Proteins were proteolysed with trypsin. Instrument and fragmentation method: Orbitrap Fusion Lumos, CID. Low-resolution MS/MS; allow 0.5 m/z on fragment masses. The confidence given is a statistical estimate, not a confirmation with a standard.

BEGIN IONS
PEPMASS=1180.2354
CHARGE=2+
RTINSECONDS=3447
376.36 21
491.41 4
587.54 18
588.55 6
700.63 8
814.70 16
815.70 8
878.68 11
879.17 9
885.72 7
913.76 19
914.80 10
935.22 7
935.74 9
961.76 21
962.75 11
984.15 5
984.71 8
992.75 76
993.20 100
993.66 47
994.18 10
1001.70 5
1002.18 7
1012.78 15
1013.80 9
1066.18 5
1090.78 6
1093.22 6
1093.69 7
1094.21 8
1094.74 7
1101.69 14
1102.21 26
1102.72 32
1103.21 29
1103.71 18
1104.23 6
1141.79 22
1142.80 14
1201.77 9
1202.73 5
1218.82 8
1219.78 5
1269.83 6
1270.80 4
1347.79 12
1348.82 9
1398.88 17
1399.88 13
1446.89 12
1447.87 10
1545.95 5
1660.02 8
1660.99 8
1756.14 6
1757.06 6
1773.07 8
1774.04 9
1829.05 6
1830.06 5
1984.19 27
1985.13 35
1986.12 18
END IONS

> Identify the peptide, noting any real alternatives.
* [TMT6plex]-K[TMT6plex]LNVVEQEK[TMT6plex]IDK[TMT6plex] [high, 99%]

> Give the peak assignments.
376.36 y1, 491.41 y2, 587.54 b1, 588.55 b1 isotope, 700.63 b2, 814.70 b3, 815.70 b3 isotope, 885.72 a4, 913.76 b4, 914.80 b4 isotope, 935.22 b10 2+, 961.76 y4, 962.75 y4 isotope, 984.71 a5, 992.75 b11 2+, 1012.78 b5, 1013.80 b5 isotope, 1090.78 y5, 1141.79 b6, 1142.80 b6 isotope, 1201.77 y6-NH3, 1202.73 y6-NH3 isotope, 1218.82 y6, 1219.78 y6 isotope, 1269.83 b7, 1270.80 b7 isotope, 1347.79 y7, 1348.82 y7 isotope, 1398.88 b8, 1399.88 b8 isotope, 1446.89 y8, 1447.87 y8 isotope, 1545.95 y9, 1660.02 y10, 1660.99 y10 isotope, 1773.07 y11, 1774.04 y11 isotope, 1984.19 b11, 1985.13 b11 isotope

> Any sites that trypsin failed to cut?
Total missed: 2 (after K1 and K9).

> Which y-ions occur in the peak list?
y1, y2, y4, y5, y6, y7, y8, y9, y10 and y11.

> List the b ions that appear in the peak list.
b1, b2, b3, b4, b5, b6, b7, b8, b10 and b11.

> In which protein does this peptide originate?
Alpha-enolase (ENO1, Q9XSJ4, Bos taurus), residues 81 to 92.